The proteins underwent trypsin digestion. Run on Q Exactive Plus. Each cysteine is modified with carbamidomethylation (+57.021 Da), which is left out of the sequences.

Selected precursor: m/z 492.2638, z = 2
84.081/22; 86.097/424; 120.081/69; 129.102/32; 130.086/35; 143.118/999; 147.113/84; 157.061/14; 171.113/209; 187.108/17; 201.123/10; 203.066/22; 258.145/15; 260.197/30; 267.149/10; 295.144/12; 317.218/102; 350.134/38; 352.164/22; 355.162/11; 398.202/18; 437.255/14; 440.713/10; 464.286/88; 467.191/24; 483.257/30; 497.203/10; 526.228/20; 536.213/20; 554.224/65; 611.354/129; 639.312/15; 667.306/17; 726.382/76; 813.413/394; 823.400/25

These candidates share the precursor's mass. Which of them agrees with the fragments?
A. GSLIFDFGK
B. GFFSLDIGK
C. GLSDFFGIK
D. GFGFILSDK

(C)

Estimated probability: 0.99
Peak identities: 84.081 (immonium K-NH3); 86.097 (immonium L/I); 120.081 (immonium F); 129.102 (y1-H2O); 130.086 (y1-NH3); 143.118 (a2); 147.113 (y1); 171.113 (b2); 201.123 (LS internal); 203.066 (SD internal); 258.145 (b3); 260.197 (y2); 267.149 (FF-CO internal); 295.144 (FF internal); 317.218 (y3); 350.134 (SDF internal); 352.164 (FFG internal); 355.162 (b4-H2O); 398.202 (y7-H2O^2); 464.286 (y4); 467.191 (DFFG internal); 483.257 (precursor-H2O^2); 497.203 (SDFF internal); 611.354 (y5); 639.312 (a6); 667.306 (b6); 726.382 (y6); 813.413 (y7)